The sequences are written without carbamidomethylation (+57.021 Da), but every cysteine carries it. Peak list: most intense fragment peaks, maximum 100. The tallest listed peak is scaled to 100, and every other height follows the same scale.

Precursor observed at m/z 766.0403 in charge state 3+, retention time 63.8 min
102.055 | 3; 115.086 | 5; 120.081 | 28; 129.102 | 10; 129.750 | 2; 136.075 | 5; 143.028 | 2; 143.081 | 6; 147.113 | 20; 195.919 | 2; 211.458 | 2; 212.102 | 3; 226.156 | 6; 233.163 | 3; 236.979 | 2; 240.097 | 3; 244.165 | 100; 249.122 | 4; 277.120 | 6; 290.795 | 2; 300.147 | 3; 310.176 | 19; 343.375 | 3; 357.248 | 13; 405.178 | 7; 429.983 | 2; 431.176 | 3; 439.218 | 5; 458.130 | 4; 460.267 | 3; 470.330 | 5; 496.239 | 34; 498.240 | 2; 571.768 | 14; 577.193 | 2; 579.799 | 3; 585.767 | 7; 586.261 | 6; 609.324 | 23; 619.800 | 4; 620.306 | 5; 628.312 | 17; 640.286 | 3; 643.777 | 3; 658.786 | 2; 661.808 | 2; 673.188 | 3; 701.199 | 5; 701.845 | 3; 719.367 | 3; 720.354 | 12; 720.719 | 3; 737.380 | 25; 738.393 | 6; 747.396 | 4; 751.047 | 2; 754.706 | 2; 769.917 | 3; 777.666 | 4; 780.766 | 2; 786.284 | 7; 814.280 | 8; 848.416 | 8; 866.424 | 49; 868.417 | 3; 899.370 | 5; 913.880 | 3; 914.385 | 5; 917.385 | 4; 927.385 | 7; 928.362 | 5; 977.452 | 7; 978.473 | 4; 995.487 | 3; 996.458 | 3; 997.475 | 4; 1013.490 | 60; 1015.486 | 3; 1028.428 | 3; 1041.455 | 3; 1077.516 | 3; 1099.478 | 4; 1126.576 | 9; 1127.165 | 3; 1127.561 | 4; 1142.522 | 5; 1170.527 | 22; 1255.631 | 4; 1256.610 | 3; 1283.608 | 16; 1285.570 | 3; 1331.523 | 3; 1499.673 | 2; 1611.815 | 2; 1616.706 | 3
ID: [+42.0106]-QNLIKQNCELFEQLGEYK
How sure: fairly confident
Modified residues: acetylation on the N-terminus; Explained intensity: 48%; Backbone bonds with an ion: 10 of 17; Precursor neutral mass: 2295.099 Da; Order not shown by the fragments: Q1-C8
Fragment ions:
102.055: immonium E
120.081: immonium F
129.102: y1-H2O
136.075: immonium Y
143.081: a1
147.113: y1
249.122: internal FE-CO
277.120: internal FE
310.176: y2
405.178: internal FEQ
439.218: y3
496.239: y4
498.240: y8-H2O++
609.324: y5
619.800: y10-NH3++
620.306: y10-NH3++ isotope
628.312: y10++
719.367: y6-H2O
720.354: y6-NH3
737.380: y6
848.416: y7-H2O
866.424: y7
995.487: y8-H2O
996.458: y8-NH3
1013.490: y8
1126.576: y9

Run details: Taxon: Homo sapiens. Fragmentation was done with HCD.